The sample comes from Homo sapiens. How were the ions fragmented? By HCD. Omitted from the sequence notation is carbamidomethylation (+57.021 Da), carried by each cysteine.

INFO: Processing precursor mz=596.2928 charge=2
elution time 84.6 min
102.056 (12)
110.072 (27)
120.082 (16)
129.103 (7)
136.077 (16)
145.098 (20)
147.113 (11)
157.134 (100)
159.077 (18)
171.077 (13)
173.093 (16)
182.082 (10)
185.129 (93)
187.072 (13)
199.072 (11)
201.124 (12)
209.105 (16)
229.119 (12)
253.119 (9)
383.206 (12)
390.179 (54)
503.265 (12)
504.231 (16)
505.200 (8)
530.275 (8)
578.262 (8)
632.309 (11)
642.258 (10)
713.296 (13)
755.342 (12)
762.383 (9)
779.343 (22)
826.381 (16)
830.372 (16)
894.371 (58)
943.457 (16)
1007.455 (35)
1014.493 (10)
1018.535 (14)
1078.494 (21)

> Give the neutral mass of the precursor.
1190.571 Da = 2 × (m/z − 1.00728).

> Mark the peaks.
102.056 [immonium E], 110.072 [immonium H], 136.077 [immonium Y], 157.134 [a2], 182.082 [y1], 185.129 [b2], 201.124 [int(LD-CO)], 209.105 [int(HA)], 229.119 [int(LD)], 253.119 [y2], 390.179 [y3], 503.265 [y4], 504.231 [y8++], 505.200 [int(LDM(ox)E)], 632.309 [y5], 779.343 [y6], 830.372 [y7-CH4SO], 894.371 [y7], 943.457 [y8-CH4SO], 1007.455 [y8], 1014.493 [y9-CH4SO], 1078.494 [y9]

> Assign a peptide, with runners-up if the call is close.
{"LALDM(ox)EIHAY": "99%"}